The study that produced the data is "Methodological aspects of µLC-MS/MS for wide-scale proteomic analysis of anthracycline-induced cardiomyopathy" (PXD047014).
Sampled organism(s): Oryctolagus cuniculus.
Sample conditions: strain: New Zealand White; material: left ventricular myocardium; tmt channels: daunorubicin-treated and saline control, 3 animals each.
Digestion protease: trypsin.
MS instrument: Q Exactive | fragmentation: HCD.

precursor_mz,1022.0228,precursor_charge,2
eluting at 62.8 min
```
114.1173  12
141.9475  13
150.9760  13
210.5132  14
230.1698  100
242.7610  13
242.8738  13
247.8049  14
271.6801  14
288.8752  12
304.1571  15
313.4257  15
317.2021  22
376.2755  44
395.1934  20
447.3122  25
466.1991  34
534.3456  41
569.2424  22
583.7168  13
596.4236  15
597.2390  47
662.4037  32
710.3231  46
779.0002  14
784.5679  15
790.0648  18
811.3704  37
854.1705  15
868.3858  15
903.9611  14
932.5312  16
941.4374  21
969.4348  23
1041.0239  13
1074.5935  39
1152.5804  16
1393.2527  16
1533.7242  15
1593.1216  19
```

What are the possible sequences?
[+229.1629]-SC[+45.9877]MLTGTPESVQSAK[+229.1629] (high)

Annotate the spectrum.
y1 (376.2755), y2 (447.3122), y3 (534.3456), y4 (662.4037), y8 (1074.5935), b1 (317.2021), b2 (466.1991), b3 (597.2390), b4 (710.3231), b5 (811.3704), b6 (868.3858), b7 (969.4348), a3 (569.2424), whole tag (230.1698)

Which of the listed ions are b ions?
b1, b2, b3, b4, b5, b6 and b7.

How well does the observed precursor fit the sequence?
The deviation from the calculated m/z of 1022.0199 is +2.9 ppm.